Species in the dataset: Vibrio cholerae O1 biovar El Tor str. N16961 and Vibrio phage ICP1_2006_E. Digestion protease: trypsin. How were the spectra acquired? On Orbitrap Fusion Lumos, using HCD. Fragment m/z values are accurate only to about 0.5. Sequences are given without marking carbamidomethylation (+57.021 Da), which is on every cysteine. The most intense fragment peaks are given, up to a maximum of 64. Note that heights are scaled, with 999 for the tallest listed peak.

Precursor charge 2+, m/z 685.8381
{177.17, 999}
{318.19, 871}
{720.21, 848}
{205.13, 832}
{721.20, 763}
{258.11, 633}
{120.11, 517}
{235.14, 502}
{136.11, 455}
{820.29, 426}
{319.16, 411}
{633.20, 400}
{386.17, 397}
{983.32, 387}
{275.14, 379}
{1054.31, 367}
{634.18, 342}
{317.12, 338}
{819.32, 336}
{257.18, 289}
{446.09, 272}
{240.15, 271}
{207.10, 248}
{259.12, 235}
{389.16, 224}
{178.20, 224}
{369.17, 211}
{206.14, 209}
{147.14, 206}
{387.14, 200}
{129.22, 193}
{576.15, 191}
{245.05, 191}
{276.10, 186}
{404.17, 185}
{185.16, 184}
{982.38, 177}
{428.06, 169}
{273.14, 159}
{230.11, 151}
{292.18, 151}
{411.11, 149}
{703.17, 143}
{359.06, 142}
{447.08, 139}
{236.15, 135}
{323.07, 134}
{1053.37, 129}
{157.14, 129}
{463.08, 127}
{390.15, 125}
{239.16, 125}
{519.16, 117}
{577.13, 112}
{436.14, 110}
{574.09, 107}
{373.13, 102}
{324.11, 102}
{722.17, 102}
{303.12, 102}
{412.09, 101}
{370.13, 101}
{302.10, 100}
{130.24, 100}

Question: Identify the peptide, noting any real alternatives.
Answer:
1. GFIAYVSGGDEQK (confidence 0.99)

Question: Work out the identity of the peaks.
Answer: {"120.11": "F immonium", "136.11": "Y immonium", "147.14": "y1", "177.17": "a2", "205.13": "b2", "257.18": "y2-H2O", "258.11": "y2-NH3", "275.14": "y2", "317.12": "y6 2+", "318.19": "b3", "386.17": "y3-H2O", "389.16": "b4", "404.17": "y3", "519.16": "y4", "576.15": "y5", "633.20": "y6", "720.21": "y7", "819.32": "y8", "982.38": "y9", "1053.37": "y10"}

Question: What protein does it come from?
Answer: Putative baseplate component (ORF73, F1D195, Vibrio phage), residues 321 to 333.

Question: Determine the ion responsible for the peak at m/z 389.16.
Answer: Assignment for m/z 389.16: b4, i.e. the first 4 residues (GFIA), charge 1+.

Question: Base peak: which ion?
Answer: The peak at m/z 177.17 belongs to a2, i.e. the first 2 residues (GF), charge 1+, minus CO.

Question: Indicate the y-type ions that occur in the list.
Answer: y1, y2, y3, y4, y5, y6, y7, y8, y9 and y10.